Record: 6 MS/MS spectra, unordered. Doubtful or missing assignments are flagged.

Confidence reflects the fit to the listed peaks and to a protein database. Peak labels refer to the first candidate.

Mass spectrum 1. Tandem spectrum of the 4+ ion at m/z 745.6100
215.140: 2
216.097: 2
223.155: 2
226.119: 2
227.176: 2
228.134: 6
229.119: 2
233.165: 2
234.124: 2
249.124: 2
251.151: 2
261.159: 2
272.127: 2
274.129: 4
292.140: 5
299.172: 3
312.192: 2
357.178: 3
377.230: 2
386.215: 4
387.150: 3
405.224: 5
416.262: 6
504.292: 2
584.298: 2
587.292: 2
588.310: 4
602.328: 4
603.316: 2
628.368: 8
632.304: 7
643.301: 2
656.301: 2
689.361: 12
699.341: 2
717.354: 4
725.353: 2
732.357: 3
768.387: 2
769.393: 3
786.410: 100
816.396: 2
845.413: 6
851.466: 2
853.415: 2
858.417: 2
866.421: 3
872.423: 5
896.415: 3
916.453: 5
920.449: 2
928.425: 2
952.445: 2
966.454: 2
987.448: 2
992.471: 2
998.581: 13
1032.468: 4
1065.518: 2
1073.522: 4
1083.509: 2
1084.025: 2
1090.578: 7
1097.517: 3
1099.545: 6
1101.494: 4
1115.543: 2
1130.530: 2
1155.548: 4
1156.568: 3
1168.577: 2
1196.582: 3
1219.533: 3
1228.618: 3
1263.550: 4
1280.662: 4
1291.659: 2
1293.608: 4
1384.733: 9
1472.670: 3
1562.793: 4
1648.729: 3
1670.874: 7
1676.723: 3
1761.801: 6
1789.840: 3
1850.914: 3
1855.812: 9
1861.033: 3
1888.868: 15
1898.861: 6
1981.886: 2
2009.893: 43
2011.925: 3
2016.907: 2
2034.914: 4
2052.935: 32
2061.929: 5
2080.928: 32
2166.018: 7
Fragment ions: no assignments
ID: no reliable match

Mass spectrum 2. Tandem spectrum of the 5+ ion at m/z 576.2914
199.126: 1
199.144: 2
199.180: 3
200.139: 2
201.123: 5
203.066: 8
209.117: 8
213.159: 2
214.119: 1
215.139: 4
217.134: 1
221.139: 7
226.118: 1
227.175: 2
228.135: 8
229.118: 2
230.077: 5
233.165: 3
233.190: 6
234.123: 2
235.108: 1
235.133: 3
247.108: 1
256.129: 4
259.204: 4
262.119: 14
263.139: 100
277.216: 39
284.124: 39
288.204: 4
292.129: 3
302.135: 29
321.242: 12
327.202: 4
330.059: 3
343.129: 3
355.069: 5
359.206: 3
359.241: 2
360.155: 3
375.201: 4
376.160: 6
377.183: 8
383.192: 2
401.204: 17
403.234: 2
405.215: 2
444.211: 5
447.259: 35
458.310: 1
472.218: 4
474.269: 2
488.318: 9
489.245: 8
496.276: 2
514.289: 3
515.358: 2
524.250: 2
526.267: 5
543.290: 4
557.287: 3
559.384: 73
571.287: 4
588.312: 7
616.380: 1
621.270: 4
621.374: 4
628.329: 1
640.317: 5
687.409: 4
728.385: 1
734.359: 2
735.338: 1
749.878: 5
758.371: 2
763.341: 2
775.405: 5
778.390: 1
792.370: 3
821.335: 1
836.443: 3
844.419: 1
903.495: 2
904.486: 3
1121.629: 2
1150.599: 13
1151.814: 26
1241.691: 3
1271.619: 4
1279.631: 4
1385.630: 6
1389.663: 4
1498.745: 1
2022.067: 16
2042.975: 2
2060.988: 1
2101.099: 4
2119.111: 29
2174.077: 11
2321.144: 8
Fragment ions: y2 +LR 288.20 | y4 +SI 488.32 | y5 +Q 616.38 | y6 +A 687.41 | y8 +SE 903.50 | y11 +PQL 1241.69 | y18 2060.99 | y19 +L 2174.08 | y20 +F 2321.14 | b2 +LT 215.14 | b4 +DN 444.21 | b5 +I 557.29 | y18-H2O 2042.98
ID: LTDNIFLEVLHSTDPQLSEAQSILR with a calcium ion in place of two protons (+37.947 Da); the site is not settled
Match confidence: low, 40%

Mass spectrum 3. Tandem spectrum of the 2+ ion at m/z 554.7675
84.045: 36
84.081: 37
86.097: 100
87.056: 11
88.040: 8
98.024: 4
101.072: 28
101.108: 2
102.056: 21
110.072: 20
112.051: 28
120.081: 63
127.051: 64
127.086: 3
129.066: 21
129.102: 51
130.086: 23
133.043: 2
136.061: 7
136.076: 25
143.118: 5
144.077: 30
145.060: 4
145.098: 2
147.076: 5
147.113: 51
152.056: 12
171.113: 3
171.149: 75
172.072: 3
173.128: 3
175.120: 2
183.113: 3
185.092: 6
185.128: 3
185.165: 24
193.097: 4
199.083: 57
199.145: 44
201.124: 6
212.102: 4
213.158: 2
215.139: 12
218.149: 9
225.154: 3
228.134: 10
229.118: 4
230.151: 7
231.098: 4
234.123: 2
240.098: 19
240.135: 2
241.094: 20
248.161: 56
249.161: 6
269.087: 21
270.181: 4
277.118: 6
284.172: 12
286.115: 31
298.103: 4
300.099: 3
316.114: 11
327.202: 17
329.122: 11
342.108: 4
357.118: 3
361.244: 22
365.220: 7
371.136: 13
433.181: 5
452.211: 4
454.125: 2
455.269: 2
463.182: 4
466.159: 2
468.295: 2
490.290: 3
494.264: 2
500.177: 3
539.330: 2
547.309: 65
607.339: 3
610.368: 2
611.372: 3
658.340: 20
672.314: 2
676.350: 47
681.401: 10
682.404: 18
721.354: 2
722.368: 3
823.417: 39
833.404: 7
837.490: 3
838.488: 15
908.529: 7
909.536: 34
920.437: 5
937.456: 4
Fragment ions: y1 +K 147.11 | y2 +T 248.16 | y3 +I 361.24 | y4 +E 490.29 | y5 +G 547.31 | y6 +E 676.35 | y7 +F 823.42 | y8 +N 937.46 | b1 +(+57.02)-N 172.07 | b2 +N 286.12 | b3 +F 433.18 | y1-H2O 129.10 | y1-NH3 130.09 | y2-H2O 230.15 | y6-H2O 658.34 | y8-NH3 920.44 | b2-NH3 269.09 | a1 144.08 | int EGE-H2O 298.10 | int EGE 316.11 | int FEGE 463.18 | imm E-H2O 84.05 | imm K-NH3 84.08 | imm L/I 86.10 | imm N 87.06 | imm K 101.11 | imm E 102.06 | imm F 120.08
ID: (+57.02)-NNFEGEITK
Match confidence: fairly high, 90%
Error: +0.7 ppm
Order taken from the database: none

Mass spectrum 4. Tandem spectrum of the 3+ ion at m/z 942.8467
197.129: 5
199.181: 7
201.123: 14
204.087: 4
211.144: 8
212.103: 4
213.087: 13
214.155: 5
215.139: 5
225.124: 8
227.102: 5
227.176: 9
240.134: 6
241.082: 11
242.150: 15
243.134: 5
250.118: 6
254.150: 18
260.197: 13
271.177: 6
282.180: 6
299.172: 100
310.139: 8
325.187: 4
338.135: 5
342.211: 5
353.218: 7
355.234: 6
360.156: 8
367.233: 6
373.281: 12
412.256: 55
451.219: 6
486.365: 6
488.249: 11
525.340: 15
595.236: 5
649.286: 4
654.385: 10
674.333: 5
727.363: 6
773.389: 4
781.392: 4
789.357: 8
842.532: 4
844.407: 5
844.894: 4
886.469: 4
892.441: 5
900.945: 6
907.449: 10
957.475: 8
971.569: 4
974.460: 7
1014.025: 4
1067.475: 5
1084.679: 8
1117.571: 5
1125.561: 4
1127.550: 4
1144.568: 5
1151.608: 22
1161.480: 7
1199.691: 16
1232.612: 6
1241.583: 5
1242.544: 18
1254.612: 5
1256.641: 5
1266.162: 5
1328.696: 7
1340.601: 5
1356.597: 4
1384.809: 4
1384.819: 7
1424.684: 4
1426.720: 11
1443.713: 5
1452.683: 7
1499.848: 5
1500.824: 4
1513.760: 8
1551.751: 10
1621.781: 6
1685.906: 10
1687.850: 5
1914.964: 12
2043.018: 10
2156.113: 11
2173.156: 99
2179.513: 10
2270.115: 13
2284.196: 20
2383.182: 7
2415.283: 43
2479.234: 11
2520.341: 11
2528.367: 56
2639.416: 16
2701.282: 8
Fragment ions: y2 +IK 260.20 | y3 +L 373.28 | y4 +I 486.37 | y7 +DLQ 842.53 | y8 +E 971.57 | y10 +DL 1199.69 | y12 +GK 1384.81 | y13 +D 1499.85 | y14 +W 1685.91 | y18 2173.16 | y19++ +E 1151.61 | y20 +L 2415.28 | y21 +L 2528.37 | b2 +(+57.02)-LQ 299.17 | b3 +L 412.26 | b4 +L 525.34 | b5 +E 654.39 | y18-NH3 2156.11 | y19-H2O 2284.20 | y22-NH3 2639.42 | a2 271.18 | int LL-CO 199.18 | int QL-CO 214.16 | int LE-CO 215.14 | int LE-H2O 225.12 | int EP 227.10 | int LL 227.18 | int QL 242.15 | int LE 243.13 | int QLL 355.23 | int PFD 360.16 | int PFDK 488.25 | int PFDKW 674.33 | int PFDKWD 789.36
ID: (+57.02)-LQLLEPFDKWDGKDLEDLQILIK
Match confidence: medium, 75%

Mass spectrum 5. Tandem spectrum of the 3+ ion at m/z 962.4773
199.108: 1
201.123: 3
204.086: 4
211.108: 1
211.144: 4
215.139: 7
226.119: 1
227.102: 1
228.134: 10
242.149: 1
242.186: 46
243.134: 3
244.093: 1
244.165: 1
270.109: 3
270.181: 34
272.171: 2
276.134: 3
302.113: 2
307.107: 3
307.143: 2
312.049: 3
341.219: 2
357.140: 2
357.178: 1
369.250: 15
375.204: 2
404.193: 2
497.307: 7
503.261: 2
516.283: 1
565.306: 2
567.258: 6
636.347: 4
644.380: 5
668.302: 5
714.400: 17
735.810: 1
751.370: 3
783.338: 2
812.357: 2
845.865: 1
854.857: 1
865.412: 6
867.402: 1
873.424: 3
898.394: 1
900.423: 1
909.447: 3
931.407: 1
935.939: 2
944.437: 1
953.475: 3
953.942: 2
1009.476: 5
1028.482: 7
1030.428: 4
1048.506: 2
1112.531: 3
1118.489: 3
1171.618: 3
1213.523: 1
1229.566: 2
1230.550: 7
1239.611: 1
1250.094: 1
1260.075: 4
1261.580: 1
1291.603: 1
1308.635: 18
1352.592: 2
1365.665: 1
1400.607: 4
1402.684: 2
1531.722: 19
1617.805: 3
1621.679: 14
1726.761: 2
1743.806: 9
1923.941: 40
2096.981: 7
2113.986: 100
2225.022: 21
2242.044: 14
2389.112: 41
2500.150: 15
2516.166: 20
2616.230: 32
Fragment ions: y2 +PR 272.17 | y6 714.40 | y12 1402.68 | y13 +E 1531.72 | y15 +PD 1743.81 | y19 2113.99 | y20 +Q 2242.04 | y21 +F 2389.11 | y23 +VQ 2616.23 | y23++ 1308.64 | b2 +(+57.02)-VI 270.18 | b3 +V 369.25 | b4 +Q 497.31 | b5 +F 644.38 | y15-NH3 1726.76 | y20-NH3 2225.02 | y20-H2O++ 1112.53 | y22-NH3 2500.15 | y22-H2O++ 1250.09 | a2 242.19 | int QP 226.12 | int VQ 228.13 | int QD 244.09 | int QF 276.13 | int IVQ 341.22 | int VQF 375.20 | int QFQ 404.19 | int VQFQ 503.26
ID: (+57.02)-VIVQFQPSSVPDEWGTTQDGQTRPR
Match confidence: low, 40%

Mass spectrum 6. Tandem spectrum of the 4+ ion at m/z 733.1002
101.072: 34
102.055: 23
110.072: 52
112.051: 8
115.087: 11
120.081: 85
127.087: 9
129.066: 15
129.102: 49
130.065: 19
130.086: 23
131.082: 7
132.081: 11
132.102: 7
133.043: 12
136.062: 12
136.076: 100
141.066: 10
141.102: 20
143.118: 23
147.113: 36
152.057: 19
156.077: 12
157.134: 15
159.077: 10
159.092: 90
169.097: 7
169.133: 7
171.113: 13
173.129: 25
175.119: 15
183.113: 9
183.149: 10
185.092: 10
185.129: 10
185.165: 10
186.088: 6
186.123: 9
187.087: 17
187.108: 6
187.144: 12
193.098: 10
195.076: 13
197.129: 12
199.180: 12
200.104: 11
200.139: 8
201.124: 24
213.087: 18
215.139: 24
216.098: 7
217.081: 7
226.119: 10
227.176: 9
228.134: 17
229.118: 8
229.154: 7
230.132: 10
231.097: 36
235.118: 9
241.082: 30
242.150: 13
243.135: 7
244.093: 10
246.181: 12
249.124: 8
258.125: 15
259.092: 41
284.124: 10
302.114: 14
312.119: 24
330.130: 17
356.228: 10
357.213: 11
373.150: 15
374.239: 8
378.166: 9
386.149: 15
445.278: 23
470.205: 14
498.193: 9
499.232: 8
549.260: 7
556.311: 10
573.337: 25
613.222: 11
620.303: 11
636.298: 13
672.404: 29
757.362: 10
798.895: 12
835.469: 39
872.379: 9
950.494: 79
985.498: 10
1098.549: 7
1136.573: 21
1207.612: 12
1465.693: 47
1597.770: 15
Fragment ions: y1 +K 147.11 | y5 549.26 | y6 +A 620.30 | y7 +H 757.36 | y8 +D 872.38 | y10 +LL 1098.55 | y14++ 798.90 | b1 +(+57.02)-K 186.12 | b5 636.30 | y1-H2O 129.10 | y1-NH3 130.09 | b8-H2O++ 470.21 | int PC(+57.02)Q 386.15 | int PC(+57.02)QL 499.23 | imm Q 101.07 | imm E 102.06 | imm H 110.07 | imm F 120.08 | imm C(cam) 133.04 | imm Y 136.08
ID: (+57.02)-KYESAYGTQFTPC(+57.02)QLLLDHANNSSK
Match confidence: very low, 35%

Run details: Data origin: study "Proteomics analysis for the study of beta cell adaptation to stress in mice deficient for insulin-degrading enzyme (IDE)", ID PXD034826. The sample was prepared from Mus musculus. Digest: trypsin. Source instrument: timsTOF. Charge deconvolution was applied to those fragments whose charge was readable.